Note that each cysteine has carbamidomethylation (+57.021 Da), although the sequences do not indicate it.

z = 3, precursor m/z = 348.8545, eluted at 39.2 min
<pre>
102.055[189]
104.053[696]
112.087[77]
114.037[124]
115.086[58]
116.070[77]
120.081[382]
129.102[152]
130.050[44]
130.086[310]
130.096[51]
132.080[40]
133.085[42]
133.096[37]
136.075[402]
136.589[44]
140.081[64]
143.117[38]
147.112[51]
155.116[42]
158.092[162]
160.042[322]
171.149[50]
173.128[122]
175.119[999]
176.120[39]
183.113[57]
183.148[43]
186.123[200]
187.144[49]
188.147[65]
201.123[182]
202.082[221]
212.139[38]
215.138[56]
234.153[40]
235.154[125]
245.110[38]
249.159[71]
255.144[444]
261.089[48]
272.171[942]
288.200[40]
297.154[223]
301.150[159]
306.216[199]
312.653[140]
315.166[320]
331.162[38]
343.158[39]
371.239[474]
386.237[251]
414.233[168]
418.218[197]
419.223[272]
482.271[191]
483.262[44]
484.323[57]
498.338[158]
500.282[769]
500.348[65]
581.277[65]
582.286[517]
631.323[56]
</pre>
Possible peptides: {"LSNVMEVPR": "99%"}
Chemical formula: C44H77N13O14S; Error: -1.6 ppm; Share of listed intensity explained: 60%; Bond coverage: 7 of 8; Measured neutral mass: 1043.542 Da; Residues the ladder does not order: L1-S2
Assigned peaks: 102.055 imm E, 104.053 imm M, 112.087 imm R-NH3, 136.589 y2^2, 158.092 y1-NH3, 173.128 a2, 175.119 y1, 176.120 y1 iso1, 183.113 b2-H2O, 186.123 y3^2, 201.123 b2, 202.082 int(SN), 255.144 y2-NH3, 261.089 int(ME), 272.171 y2, 297.154 b3-H2O, 301.150 int(SNV), 315.166 b3, 371.239 y3, 386.237 a4, 414.233 b4, 482.271 y4-H2O, 500.282 y4, 631.323 y5

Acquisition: Enzyme: trypsin. MS/MS acquired on Q Exactive.